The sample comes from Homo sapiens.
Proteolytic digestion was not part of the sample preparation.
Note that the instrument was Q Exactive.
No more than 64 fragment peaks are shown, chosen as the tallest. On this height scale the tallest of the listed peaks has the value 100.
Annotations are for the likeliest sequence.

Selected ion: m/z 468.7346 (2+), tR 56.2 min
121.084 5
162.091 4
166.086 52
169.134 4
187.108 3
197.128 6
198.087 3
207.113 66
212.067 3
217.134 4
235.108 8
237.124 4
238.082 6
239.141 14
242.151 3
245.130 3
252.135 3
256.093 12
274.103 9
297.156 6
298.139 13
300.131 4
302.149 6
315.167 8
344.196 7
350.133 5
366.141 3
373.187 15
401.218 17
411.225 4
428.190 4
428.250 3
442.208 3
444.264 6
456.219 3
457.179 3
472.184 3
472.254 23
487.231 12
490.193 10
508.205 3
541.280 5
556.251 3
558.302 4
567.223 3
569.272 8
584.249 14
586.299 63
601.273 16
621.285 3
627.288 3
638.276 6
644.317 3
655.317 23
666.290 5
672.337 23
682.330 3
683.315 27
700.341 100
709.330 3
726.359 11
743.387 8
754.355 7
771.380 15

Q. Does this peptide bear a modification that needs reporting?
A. No reportable modification.

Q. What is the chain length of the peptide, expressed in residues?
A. 9 residues long.

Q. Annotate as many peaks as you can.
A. 166.086 (y1), 237.124 (y2), 197.128 (b2), 344.196 (b3), 401.218 (b4), 472.254 (b5), 586.299 (b6), 700.341 (b7), 771.380 (b8), 569.272 (b6-17), 682.330 (b7-18), 683.315 (b7-17), 754.355 (b8-17), 169.134 (a2), 444.264 (a5), 558.302 (a6), 743.387 (a8), 217.134 (internal PF-28), 245.130 (internal PF), 300.131 (internal ANN), 302.149 (internal PFG), 373.187 (internal PFGA), 487.231 (internal PFGAN), 601.273 (internal PFGANN)

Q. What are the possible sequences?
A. VPFGANNAF
How sure: 0.95
Lower-ranked matches: none in contention

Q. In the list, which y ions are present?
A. y1 and y2.

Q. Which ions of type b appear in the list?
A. b2, b3, b4, b5, b6, b7 and b8.

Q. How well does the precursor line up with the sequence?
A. Compared with the calculated m/z (468.7323), the error amounts to +4.8 ppm.